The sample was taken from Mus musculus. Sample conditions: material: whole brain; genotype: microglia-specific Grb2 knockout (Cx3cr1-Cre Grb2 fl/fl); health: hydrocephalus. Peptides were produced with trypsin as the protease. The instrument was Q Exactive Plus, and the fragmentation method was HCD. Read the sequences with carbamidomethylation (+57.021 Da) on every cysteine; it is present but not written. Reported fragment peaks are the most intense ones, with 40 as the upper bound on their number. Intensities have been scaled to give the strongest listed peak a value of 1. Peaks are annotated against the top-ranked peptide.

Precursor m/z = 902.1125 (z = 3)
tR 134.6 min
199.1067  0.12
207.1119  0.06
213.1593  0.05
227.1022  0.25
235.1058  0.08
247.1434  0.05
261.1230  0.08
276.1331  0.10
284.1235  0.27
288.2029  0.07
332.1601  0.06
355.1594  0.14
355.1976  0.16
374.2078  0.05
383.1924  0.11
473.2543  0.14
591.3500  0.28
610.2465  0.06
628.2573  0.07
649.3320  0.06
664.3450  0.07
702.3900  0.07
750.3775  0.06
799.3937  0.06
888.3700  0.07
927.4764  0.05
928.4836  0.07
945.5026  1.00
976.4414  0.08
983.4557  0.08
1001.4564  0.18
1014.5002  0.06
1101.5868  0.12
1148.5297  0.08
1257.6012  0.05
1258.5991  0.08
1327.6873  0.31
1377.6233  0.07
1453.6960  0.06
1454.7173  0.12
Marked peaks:
- y5, 591.3500
- y8 +PEQ, 945.5026
- y8++, 473.2543
- y10 +GV, 1101.5868
- y12 +PE, 1327.6873
- y12++, 664.3450
- b7, 628.2573
- b9 +PY, 888.3700
- b10 +I, 1001.4564
- b11 +F, 1148.5297
- b13 +QT, 1377.6233
- y8-NH3, 928.4836
- b7-H2O, 610.2465
- b10-H2O, 983.4557
- int. TP, 199.1067
- int. SF-CO, 207.1119
- int. PE, 227.1022
- int. SF, 235.1058
- int. PY, 261.1230
- int. FQ, 276.1331
- int. GPE, 284.1235
- int. PSF, 332.1601
- int. PEQ, 355.1594
- int. PYI, 374.2078
- int. PEGV, 383.1924
- int. PYIFQ, 649.3320
- int. PYIFQT, 750.3775
Matches:
- GAGPESEPYIFQTPEGVPEQPSFLK | 0.90
Modified residues: none | Elemental formula: C124H182N28O40 | Monoisotopic mass: 2703.3068 Da | Matched intensity: 80% | Bond coverage: 8 of 24 | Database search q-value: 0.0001 | From protein: Neural cell adhesion molecule L1-like protein (Chl1, P70232) | Species: Mus musculus | Precursor neutral mass: 2703.316 Da | Order not shown by the fragments: G1-E7, P8-Y9, Q12-T13, P14-E15, G16-V17, P18-Q20, P21-K25